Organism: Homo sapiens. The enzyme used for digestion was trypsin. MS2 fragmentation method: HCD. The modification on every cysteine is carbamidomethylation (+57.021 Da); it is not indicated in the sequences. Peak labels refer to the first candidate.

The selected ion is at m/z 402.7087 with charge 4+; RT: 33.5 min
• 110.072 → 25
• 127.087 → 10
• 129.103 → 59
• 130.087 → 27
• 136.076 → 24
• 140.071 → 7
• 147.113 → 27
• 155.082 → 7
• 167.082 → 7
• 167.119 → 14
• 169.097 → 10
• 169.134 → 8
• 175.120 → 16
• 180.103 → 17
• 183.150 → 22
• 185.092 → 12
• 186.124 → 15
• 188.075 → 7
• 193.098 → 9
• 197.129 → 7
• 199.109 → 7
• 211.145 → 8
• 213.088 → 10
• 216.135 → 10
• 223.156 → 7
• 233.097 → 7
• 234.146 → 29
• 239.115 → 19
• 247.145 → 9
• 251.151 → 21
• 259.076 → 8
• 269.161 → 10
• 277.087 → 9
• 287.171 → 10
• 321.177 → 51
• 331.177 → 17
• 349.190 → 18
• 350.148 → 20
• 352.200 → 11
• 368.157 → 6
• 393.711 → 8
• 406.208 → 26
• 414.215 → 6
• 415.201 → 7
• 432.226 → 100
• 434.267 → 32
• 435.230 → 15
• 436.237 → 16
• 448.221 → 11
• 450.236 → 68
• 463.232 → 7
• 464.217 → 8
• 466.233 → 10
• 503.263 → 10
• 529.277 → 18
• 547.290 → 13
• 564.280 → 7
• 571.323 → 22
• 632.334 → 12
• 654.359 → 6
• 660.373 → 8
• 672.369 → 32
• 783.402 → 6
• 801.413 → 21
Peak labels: 147.113 [y1+], 234.146 [y2+], 321.177 [y3+], 434.267 [y4+], 571.323 [y5+], 672.369 [y6+], 801.413 [y7+], 186.124 [b2+], 349.190 [b3+], 450.236 [b4+], 547.290 [b5+], 660.373 [b6+], 129.103 [y1-H2O+], 130.087 [y1-NH3+], 216.135 [y2-H2O+], 654.359 [y6-H2O+], 783.402 [y7-H2O+], 169.097 [b2-NH3+], 331.177 [b3-H2O+], 432.226 [b4-H2O+], 529.277 [b5-H2O+], 183.150 [int(PL-CO)], 199.109 [int(TP)], 211.145 [int(PL)], 223.156 [int(HL-CO)], 239.115 [int(TH)], 251.151 [int(HL)], 259.076 [int(M[+15.9949]E-H2O)], 277.087 [int(M[+15.9949]E)], 350.148 [int(ETH-H2O)], 352.200 [int(THL)], 368.157 [int(ETH)], 110.072 [H immonium], 136.076 [Y immonium]
ID: KGYTPLM[+15.9949]ETHLSSK (0.99)
Elemental formula: C70H114N18O23S; Calculated mass: 1606.8025 Da; Mass error: +2.0 ppm; Cleavages seen: 12 of 13; From protein: L-dopachrome tautomerase (DCT, P40126); Position in protein: 500-513; Organism: Homo sapiens; Order not fixed by the main ion series: K1-G2